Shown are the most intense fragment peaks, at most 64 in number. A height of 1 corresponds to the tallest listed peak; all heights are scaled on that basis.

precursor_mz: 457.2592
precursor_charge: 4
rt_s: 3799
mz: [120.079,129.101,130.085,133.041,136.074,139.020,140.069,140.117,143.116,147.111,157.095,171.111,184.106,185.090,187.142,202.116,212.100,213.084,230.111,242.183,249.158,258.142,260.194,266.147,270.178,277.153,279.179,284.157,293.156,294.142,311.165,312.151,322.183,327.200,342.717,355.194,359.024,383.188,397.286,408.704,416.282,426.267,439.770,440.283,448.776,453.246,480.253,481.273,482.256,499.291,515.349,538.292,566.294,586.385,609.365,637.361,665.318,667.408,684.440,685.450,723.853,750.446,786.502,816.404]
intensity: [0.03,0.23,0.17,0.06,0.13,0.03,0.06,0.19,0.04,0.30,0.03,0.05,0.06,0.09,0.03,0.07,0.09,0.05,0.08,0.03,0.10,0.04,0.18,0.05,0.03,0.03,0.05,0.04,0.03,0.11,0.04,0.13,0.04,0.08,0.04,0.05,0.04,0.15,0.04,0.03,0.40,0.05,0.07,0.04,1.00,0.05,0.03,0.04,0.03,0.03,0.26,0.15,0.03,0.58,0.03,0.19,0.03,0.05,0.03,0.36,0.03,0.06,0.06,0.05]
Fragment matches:
147.111 → y1 +K
260.194 → y2 +I
416.282 → y4 +GV
515.349 → y5 +V
586.385 → y6 +A
685.450 → y7 +V
786.502 → y8 +T
129.101 → y1-H2O
130.085 → y1-NH3
242.183 → y2-H2O
448.776 → y9-H2O²⁺
143.116 → VA-CO internal
157.095 → VG internal
171.111 → VA internal
202.116 → QT-CO internal
212.100 → QT-H2O internal
230.111 → QT internal
270.178 → VAV internal
327.200 → VAVG internal
120.079 → F immonium
Sequence: FAFRSM(ox)RQTVAVGVIK
Conf.: very high
PTMs: oxidation on M6
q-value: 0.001
Neutral mass: 1825.008 Da

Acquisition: Conditions of this sample: organism: Nicotiana benthamiana. Proteolytic enzyme: trypsin. Note that the data were acquired on Orbitrap Exploris 480 with HCD fragmentation.